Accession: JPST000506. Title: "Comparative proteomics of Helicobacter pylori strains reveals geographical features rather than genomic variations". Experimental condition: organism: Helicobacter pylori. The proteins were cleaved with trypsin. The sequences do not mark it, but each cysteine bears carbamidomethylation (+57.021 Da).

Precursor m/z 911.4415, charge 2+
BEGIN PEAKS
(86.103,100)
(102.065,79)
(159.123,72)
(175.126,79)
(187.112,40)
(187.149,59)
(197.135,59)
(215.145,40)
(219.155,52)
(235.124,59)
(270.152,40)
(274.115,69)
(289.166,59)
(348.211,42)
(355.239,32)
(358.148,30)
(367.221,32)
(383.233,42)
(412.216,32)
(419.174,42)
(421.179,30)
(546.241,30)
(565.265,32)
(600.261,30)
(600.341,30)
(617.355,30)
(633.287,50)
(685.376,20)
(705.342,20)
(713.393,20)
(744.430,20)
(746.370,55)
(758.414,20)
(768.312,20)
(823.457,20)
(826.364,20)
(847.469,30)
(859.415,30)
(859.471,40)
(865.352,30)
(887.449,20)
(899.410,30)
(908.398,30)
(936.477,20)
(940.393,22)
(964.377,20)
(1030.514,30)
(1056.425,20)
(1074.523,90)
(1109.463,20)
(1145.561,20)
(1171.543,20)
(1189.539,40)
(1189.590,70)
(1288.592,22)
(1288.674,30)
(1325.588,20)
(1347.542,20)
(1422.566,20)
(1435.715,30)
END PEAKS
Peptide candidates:
#1 SGEIFVDNTLLTNENR | very high
Modifications: none; Precursor mass error: -12.1 ppm; Explained intensity: 25%; Backbone bonds with an ion: 8 of 15; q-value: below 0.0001; Neutral mass: 1820.868 Da; Order not shown by the fragments: S1-I4, V6-D7, N8-T9, T12-E14
Fragment annotation:
BEGIN PEAKS
(86.103,100) (unknown)
(102.065,79) (unknown)
(159.123,72) (unknown)
(175.126,79) (y1)
(187.112,40) (unknown)
(187.149,59) (unknown)
(197.135,59) (unknown)
(215.145,40) (unknown)
(219.155,52) (unknown)
(235.124,59) (unknown)
(270.152,40) (unknown)
(274.115,69) (unknown)
(289.166,59) (y2)
(348.211,42) (unknown)
(355.239,32) (unknown)
(358.148,30) (unknown)
(367.221,32) (unknown)
(383.233,42) (unknown)
(412.216,32) (unknown)
(419.174,42) (unknown)
(421.179,30) (unknown)
(546.241,30) (unknown)
(565.265,32) (unknown)
(600.261,30) (unknown)
(600.341,30) (unknown)
(617.355,30) (unknown)
(633.287,50) (y5)
(685.376,20) (unknown)
(705.342,20) (unknown)
(713.393,20) (unknown)
(744.430,20) (unknown)
(746.370,55) (y6)
(758.414,20) (unknown)
(768.312,20) (unknown)
(823.457,20) (unknown)
(826.364,20) (unknown)
(847.469,30) (unknown)
(859.415,30) (y15-NH3++)
(859.471,40) (y7)
(865.352,30) (unknown)
(887.449,20) (unknown)
(899.410,30) (unknown)
(908.398,30) (unknown)
(936.477,20) (unknown)
(940.393,22) (unknown)
(964.377,20) (unknown)
(1030.514,30) (unknown)
(1056.425,20) (unknown)
(1074.523,90) (y9)
(1109.463,20) (unknown)
(1145.561,20) (unknown)
(1171.543,20) (y10-H2O)
(1189.539,40) (unknown)
(1189.590,70) (b11)
(1288.592,22) (unknown)
(1288.674,30) (y11)
(1325.588,20) (unknown)
(1347.542,20) (unknown)
(1422.566,20) (unknown)
(1435.715,30) (y12)
END PEAKS